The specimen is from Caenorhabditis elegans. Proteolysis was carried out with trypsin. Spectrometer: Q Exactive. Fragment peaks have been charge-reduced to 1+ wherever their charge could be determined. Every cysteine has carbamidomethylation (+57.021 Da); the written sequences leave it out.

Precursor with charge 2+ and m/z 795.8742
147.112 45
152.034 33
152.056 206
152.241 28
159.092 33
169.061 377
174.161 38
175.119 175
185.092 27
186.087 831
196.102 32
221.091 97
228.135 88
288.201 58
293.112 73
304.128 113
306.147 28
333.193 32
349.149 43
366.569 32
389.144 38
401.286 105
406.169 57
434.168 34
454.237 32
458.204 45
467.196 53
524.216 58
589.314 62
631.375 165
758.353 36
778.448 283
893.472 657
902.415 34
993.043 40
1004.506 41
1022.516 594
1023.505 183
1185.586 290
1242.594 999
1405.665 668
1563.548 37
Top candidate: GQYGYEDFTELIR (0.99)
PTMs: none | Precursor error: -1.5 ppm | Bonds covered: 10 of 12 | Protein match: U2 snRNP-associated SURP motif-containing protein (sap-140, Q95YF1) | Location: 338-350 | Order not shown by the fragments: G1-Q2, T9-E10
Fragment assignments: 175.12 [y1] | 288.20 [y2] | 401.29 [y3] | 631.38 [y5] | 778.45 [y6] | 893.47 [y7] | 1022.52 [y8] | 1185.59 [y9] | 1242.59 [y10] | 1405.67 [y11] | 186.09 [b2] | 349.15 [b3] | 406.17 [b4] | 1004.51 [y8-H2O] | 758.35 [y12-H2O 2+] | 169.06 [b2-NH3] | 389.14 [b4-NH3] | 221.09 [internal-YG] | 293.11 [internal-YE]